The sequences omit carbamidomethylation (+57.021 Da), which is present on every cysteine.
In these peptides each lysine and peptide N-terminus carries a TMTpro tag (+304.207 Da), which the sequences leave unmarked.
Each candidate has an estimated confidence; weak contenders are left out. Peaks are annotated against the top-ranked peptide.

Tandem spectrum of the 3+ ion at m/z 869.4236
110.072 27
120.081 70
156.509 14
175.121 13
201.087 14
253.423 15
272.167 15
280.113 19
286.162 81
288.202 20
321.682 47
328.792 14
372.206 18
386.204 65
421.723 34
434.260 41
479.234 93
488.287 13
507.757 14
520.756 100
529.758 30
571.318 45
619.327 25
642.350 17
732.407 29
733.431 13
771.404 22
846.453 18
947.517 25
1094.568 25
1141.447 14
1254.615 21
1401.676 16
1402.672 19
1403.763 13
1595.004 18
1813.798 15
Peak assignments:
  175.121 y1 +R
  288.202 y2 +I
  488.287 y4 +AE
  619.327 y5 +M
  732.407 y6 +L
  846.453 y7 +N
  947.517 y8 +T
  1094.568 y9 +F
  1254.615 y10 +C
  1401.676 y11 +F
  434.260 b1 +E
  571.318 b2 +H
  286.162 b2²⁺
  642.350 b3 +A
  321.682 b3²⁺
  771.404 b4 +E
  386.204 b4²⁺
  421.723 b5²⁺ +A
  479.234 b6²⁺ +D
  529.758 b7²⁺ +T
  520.756 b7-H2O²⁺
  201.087 int(AE)
  110.072 imm H
  120.081 imm F
  1402.672 y11 13C
Candidates, best first: {"EHAEADTFFCFTNLMAEIR": "99%"}
Modifications: only the fixed ones; Precursor mass error: +8.6 ppm; Intensity explained: 83%; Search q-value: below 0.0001; Source protein: TBC1 domain family member 13 (Tbc1d13, Q8R3D1); Organism: Mus musculus; Neutral mass: 2605.249 Da; Residues the ladder does not order: A16-E17

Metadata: The sample was taken from Mus musculus. Medial prefrontal cortex lysed in SDS buffer with protease inhibitors, reduced with DTT, alkylated with iodoacetamide, acetone precipitated, digested, TMT labelled; LC-MS/MS on Orbitrap Fusion Lumos. Sample conditions: material: medial prefrontal cortex. Proteins were digested with trypsin. Spectrometer: Orbitrap Fusion Lumos.